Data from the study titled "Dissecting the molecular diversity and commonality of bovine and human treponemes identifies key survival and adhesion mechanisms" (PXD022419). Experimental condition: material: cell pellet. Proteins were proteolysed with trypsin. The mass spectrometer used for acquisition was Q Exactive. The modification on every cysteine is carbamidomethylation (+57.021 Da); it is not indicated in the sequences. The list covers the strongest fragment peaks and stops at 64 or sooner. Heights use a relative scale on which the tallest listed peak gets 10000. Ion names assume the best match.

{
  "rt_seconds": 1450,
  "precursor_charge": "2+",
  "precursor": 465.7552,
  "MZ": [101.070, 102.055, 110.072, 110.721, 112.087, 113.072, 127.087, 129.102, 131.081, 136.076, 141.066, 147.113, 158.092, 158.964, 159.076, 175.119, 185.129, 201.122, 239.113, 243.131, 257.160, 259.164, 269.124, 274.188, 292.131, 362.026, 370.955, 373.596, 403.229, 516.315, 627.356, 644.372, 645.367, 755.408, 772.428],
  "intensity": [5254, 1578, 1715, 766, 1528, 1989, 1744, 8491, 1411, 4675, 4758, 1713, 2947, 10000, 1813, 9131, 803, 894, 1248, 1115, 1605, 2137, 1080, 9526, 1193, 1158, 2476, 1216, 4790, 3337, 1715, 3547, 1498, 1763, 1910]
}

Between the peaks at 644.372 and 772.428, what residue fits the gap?
The spacing of 128.056 matches glutamine (Q), whose residue mass is 128.059.

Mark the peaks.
{"imm Q": 101.070, "imm E": 102.055, "imm R-NH3": 112.087, "a2": 131.081, "b2-H2O": 141.066, "y1-NH3": 158.092, "b2": 159.076, "y1": 175.119, "y2-NH3": 257.160, "b3-H2O": 269.124, "y2": 274.188, "y3": 403.229, "y4": 516.315, "y5": 644.372, "y6-NH3": 755.408, "y6": 772.428}

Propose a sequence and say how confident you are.
GTQQLEVR
Est. probability: 0.99

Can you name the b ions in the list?
b2.

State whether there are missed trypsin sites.
Missed sites: 0.